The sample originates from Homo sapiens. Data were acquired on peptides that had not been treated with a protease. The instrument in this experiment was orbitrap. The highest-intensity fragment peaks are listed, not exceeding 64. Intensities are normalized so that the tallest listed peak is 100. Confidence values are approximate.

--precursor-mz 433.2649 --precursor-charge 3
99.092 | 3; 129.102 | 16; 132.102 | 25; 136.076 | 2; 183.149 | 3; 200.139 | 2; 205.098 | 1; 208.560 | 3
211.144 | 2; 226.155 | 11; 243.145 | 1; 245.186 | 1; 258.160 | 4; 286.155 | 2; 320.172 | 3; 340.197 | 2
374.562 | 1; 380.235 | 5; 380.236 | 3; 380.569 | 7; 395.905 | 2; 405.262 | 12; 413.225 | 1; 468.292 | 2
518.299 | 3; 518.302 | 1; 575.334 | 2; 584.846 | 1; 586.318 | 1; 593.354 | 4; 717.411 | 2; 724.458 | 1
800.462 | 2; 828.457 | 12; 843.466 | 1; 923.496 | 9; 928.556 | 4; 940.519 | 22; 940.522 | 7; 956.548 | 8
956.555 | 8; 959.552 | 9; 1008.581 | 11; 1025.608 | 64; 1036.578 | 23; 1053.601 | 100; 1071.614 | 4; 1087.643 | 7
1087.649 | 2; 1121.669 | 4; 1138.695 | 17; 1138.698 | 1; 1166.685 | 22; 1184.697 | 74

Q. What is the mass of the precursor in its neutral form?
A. 1296.773 Da = 3 × (m/z − 1.00728).

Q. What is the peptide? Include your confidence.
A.
#1 IPKNKTKENIL (high)

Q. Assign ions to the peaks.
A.
y1: 132.102
y2: 245.186
y6: 717.411
y8: 959.552
y9: 1087.649
y10: 1184.697
b2: 211.144
b9: 1053.601
b10: 1166.685
b9-NH3: 1036.578
b9-H2O++: 518.302
b10-NH3++: 575.334
a2: 183.149
a9: 1025.608
a10: 1138.695
PK internal: 226.155
KN internal: 243.145
PKN internal: 340.197
PKNK internal: 468.292

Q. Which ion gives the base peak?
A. The peak at m/z 1053.601 belongs to b9, i.e. the first 9 residues (IPKNKTKEN), charge 1+.

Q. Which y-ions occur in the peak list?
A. y1, y2, y6, y8, y9 and y10.

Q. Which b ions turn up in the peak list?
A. b2, b9 and b10.

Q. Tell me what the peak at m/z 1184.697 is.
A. The peak at m/z 1184.697 is the ion y10, which here means the last 10 residues (PKNKTKENIL), charge 1+.